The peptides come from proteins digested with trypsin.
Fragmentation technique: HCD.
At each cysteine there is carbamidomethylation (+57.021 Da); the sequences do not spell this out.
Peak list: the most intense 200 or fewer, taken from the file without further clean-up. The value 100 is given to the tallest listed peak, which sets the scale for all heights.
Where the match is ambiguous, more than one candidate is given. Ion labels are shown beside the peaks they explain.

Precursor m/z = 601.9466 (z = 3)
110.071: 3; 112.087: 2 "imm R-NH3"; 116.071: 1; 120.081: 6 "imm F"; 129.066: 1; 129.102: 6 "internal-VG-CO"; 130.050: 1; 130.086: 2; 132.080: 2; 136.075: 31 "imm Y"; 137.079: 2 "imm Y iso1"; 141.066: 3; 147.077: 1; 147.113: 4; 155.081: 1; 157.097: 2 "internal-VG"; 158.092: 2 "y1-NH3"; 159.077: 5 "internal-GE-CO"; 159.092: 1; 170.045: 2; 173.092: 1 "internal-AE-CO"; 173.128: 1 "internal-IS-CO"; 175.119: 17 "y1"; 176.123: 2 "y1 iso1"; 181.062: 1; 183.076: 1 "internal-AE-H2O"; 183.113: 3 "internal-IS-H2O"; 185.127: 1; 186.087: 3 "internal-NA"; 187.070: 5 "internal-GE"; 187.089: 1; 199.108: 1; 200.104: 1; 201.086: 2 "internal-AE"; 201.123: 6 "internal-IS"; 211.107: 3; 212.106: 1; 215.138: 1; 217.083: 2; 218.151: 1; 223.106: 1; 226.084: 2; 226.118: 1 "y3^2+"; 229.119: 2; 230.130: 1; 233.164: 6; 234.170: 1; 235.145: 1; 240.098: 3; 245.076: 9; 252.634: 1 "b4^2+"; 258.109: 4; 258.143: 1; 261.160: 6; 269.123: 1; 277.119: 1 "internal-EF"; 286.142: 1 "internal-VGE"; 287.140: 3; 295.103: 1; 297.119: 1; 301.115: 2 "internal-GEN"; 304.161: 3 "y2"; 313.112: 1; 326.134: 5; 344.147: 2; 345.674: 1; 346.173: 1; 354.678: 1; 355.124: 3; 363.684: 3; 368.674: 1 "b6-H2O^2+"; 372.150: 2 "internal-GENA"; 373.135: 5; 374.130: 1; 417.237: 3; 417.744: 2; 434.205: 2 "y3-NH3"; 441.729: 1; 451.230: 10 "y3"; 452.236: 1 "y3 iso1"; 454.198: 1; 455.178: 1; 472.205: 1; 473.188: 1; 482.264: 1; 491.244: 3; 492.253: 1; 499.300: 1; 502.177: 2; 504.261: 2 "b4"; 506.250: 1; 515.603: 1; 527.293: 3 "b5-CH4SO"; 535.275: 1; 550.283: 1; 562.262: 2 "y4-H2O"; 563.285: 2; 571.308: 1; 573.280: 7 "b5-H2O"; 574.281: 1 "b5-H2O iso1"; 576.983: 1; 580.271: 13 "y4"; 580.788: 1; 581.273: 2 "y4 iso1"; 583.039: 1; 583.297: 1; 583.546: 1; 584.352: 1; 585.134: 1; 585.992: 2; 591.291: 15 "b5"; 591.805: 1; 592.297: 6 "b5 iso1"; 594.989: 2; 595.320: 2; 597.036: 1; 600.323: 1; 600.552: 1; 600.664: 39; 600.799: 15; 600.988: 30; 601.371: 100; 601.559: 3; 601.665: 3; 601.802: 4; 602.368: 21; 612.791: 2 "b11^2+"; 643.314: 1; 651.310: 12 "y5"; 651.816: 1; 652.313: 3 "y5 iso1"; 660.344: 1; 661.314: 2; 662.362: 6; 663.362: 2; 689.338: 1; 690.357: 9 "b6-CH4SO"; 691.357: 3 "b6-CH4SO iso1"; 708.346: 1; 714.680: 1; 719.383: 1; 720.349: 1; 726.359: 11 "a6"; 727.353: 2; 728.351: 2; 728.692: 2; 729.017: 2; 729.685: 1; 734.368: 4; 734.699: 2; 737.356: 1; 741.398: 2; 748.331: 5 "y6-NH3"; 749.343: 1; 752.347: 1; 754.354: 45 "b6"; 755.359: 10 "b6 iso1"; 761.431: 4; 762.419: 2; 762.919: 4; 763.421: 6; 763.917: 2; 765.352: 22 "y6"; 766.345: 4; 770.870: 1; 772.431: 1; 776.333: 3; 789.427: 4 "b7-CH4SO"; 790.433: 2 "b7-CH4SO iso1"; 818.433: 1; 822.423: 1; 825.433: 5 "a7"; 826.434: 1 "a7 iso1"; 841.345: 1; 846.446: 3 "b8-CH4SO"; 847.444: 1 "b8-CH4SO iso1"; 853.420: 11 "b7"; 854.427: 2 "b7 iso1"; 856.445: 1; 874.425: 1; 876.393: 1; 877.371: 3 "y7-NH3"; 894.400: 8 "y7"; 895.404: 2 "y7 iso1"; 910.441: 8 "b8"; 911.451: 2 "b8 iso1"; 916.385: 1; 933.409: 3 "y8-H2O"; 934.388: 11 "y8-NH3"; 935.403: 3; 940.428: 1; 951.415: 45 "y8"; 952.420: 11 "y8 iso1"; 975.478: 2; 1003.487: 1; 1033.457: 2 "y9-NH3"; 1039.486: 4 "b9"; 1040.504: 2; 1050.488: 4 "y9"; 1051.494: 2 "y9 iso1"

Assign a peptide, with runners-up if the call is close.
RM(ox)ISSYVGENAEFER, probability 99%

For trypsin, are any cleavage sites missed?
1 in total, after R1.